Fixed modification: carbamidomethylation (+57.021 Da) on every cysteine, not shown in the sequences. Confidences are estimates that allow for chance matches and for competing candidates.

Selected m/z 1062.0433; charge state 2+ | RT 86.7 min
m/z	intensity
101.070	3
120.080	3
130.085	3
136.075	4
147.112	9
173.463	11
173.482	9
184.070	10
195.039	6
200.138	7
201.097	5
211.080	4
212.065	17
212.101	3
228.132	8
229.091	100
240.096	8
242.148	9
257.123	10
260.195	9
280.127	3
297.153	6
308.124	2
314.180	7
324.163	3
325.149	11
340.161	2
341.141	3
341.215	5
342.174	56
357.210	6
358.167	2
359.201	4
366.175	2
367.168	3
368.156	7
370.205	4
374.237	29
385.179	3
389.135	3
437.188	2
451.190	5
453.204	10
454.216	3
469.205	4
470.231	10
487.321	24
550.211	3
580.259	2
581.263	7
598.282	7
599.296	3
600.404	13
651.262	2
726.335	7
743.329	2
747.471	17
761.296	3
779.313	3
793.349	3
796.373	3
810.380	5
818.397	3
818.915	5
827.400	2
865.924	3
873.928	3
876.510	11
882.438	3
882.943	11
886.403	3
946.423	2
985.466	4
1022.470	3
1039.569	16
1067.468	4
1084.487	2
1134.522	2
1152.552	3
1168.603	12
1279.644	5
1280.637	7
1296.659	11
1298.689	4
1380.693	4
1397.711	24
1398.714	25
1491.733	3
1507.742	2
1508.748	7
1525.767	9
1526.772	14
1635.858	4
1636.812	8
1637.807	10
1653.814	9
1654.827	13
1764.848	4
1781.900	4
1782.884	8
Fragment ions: y1 at 147.112; y2 at 260.195; y3 at 374.237; y4 at 487.321; y5 at 600.404; y6 at 747.471; y7 at 876.510; y8 at 1039.569; y9 at 1168.603; y10 at 1296.659; y11 at 1397.711; y12 at 1525.767; y13 at 1653.814; y14 at 1781.900; b2 at 229.091; b3 at 342.174; b4 at 470.231; b5 at 598.282; b6 at 726.335; b7 at 827.400; b9 at 1084.487; y1-NH3 at 130.085; y3-NH3 at 357.210; y10-NH3 at 1279.644; y11-NH3 at 1380.693; y12-NH3 at 1508.748; y13-NH3 at 1636.812; y13-NH3²⁺ at 818.915; y14-NH3 at 1764.848; y14-H2O²⁺ at 882.438; y14-NH3²⁺ at 882.943; b2-H2O at 211.080; b2-NH3 at 212.065; b3-H2O at 324.163; b3-NH3 at 325.149; b4-NH3 at 453.204; b5-NH3 at 581.263; b7-NH3 at 810.380; b9-NH3 at 1067.468; a2 at 201.097; a3 at 314.180; int(NI-CO) at 200.138; int(NI) at 228.132; int(IQ) at 242.148; int(QQ) at 257.123; int(QQT-H2O) at 340.161; int(LLN) at 341.215; int(QQT) at 358.167; int(IQQ) at 370.205; int(QQQ) at 385.179; int(QEYE) at 550.211; imm Q at 101.070; imm F at 120.080; imm Y at 136.075; y10-NH3 13C at 1280.637; y11 13C at 1398.714; y12 13C at 1526.772; y13-NH3 13C at 1637.807; y13 13C at 1654.827
Candidate: NNIQQQTQEYEFLLNIK
Confidence: near certain
Alternative assignments: none
Mods: none; Calculated mass: 2122.0695 Da; Error: +1.2 ppm; Backbone bonds with an ion: 15 of 16; Species: Labeo rohita; Observed mass: 2122.072 Da

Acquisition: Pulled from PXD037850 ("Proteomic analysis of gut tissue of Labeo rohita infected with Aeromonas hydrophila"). The sample was sourced from Labeo rohita. Conditions of this sample: material: intestine tissue; treatment: vehicle (PBS injection); time: 48 hours post infection. Digested with trypsin. Instrument: Orbitrap Fusion; fragmentation: HCD.